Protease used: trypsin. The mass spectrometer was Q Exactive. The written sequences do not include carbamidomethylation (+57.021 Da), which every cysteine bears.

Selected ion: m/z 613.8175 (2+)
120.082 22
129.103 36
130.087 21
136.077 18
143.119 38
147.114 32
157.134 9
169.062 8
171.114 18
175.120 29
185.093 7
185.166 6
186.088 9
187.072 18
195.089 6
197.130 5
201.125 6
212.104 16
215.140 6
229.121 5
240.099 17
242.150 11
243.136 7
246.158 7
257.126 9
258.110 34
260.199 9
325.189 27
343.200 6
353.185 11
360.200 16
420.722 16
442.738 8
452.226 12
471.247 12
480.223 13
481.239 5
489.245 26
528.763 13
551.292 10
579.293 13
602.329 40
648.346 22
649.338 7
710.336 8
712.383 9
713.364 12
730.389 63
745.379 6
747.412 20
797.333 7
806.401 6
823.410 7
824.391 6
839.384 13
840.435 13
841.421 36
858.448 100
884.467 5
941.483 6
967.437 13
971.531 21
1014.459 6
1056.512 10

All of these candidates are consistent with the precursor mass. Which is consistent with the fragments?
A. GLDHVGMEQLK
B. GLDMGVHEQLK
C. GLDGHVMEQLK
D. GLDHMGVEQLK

Select C (GLDGHVMEQLK). The number of matched b and y ions is 13 for A, 10 for B, 16 for C and 10 for D.

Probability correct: 99%
Annotated peaks: 147.114 y(1) | 260.199 y(2) | 648.346 y(5) | 747.412 y(6) | 884.467 y(7) | 442.738 y(7)^2 | 941.483 y(8) | 471.247 y(8)^2 | 1056.512 y(9) | 528.763 y(9)^2 | 171.114 b(2) | 480.223 b(5) | 579.293 b(6) | 710.336 b(7) | 839.384 b(8) | 967.437 b(9) | 129.103 y(1)-18 | 130.087 y(1)-17 | 730.389 y(6)-17 | 143.119 a(2) | 452.226 a(5)